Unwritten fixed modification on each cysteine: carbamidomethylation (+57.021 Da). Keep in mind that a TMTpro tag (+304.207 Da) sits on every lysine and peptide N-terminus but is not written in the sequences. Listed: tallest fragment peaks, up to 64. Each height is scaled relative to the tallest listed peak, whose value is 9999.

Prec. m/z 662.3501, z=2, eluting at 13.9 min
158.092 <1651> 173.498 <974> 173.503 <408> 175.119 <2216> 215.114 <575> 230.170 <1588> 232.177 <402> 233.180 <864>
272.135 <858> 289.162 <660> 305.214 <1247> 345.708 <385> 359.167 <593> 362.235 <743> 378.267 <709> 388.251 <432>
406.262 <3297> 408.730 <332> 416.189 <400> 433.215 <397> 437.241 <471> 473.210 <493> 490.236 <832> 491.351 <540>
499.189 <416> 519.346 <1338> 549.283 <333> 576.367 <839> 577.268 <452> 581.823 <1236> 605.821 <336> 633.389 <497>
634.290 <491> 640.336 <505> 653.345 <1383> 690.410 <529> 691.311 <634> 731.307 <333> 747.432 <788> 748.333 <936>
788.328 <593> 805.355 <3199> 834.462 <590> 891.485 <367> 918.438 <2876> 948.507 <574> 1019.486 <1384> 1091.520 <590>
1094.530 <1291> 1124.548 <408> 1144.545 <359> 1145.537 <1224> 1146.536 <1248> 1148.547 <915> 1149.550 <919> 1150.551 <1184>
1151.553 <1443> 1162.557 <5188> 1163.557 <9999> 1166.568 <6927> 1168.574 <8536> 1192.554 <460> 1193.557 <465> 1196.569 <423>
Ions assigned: 175.119 is y1, 289.162 is y3, 433.215 is y5, 490.236 is y6, 577.268 is y7, 634.290 is y8, 691.311 is y9, 748.333 is y10, 805.355 is y11, 918.438 is y12, 406.262 is b1, 519.346 is b2, 576.367 is b3, 633.389 is b4, 690.410 is b5, 747.432 is b6, 834.462 is b7, 891.485 is b8, 948.507 is b9, 158.092 is y1-17, 215.114 is y2-17, 272.135 is y3-17, 359.167 is y4-17, 416.189 is y5-17, 473.210 is y6-17, 731.307 is y10-17, 788.328 is y11-17, 378.267 is a1, 491.351 is a2, 653.345 is precursor-18(2+), 305.214 is cleaved tag
ID: TLGGGGSGGSGGR [99%]
Formula: C46[13C]7H91N17[15N]2O20
Calculated mass: 1322.6863 Da
Matched intensity: 37%
Cleavages seen: 11 of 12

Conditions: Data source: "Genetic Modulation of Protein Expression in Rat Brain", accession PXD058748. The sample is from Rattus norvegicus. The peptides result from digestion with trypsin. These are HCD spectra acquired on Orbitrap Fusion.